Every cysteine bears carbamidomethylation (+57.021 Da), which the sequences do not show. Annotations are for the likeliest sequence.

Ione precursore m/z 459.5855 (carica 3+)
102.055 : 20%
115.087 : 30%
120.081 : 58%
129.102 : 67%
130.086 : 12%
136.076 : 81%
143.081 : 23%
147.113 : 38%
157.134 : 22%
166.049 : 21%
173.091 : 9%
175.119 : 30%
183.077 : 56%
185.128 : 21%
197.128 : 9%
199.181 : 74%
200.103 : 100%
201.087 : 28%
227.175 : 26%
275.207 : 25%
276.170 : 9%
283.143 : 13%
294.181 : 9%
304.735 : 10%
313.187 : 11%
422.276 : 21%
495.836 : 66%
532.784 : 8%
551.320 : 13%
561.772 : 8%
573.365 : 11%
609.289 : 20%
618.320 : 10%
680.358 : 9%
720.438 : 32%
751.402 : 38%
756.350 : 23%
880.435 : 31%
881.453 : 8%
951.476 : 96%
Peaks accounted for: 147.113 is y1 +K, 275.207 is y2 +K, 422.276 is y3 +F, 551.320 is y4 +E, 680.358 is y5 +E, 751.402 is y6 +A, 880.435 is y7 +E, 951.476 is y8 +A, 532.784 is y9(2+) +L, 200.103 is b2 +AQ, 313.187 is b3 +I, 129.102 is y1-H2O, 130.086 is y1-NH3, 183.077 is b2-NH3, 157.134 is internal LA-CO, 173.091 is internal AE-CO, 185.128 is internal LA, 199.181 is internal IL-CO, 201.087 is internal AE, 227.175 is internal IL, 276.170 is internal FK, 102.055 is E immonium, 120.081 is F immonium
Match: AQILAEAEEFKK (prob. 0.99)
Theoretical neutral mass: 1375.7347 Da
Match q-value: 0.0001
Residues whose order the peaks leave open: A1-Q2

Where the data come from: Proteolysis: trypsin. The spectra were recorded on Q Exactive.